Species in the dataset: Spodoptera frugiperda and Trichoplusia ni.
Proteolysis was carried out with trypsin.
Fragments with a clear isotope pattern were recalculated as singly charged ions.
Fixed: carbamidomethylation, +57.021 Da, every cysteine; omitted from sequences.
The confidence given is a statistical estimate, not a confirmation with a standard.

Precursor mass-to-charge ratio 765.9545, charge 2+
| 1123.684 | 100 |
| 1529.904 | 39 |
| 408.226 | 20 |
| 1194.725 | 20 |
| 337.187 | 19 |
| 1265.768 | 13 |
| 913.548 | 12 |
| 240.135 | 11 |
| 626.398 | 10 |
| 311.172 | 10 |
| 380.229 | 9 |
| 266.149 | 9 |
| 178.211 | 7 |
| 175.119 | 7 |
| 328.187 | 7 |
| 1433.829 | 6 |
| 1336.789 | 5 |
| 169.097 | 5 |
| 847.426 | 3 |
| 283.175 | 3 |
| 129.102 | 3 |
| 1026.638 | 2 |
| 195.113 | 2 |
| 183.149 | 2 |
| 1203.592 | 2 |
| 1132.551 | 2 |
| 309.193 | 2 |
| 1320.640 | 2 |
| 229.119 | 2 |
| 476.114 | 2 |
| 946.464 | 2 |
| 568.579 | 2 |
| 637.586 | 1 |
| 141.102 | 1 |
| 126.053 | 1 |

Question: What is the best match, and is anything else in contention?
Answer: PPAAAPISSIPVAAIR
Estimated probability: 99%
Other possibilities: nothing close

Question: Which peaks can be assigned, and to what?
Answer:
y_1: 175.119
y_6: 626.398
y_9: 913.548
y_10: 1026.638
y_11: 1123.684
y_12: 1194.725
y_13: 1265.768
y_14: 1336.789
y_15: 1433.829
b_2: 195.113
b_3: 266.149
b_4: 337.187
b_5: 408.226
a_4: 309.193
a_5: 380.229
internal PA-CO: 141.102
internal PA: 169.097
internal PAA: 240.135
internal PAAA: 311.172

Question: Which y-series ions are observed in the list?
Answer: y1, y6, y9, y10, y11, y12, y13, y14 and y15.

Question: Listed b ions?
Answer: b2, b3, b4 and b5.

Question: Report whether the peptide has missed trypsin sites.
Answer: No missed cleavages.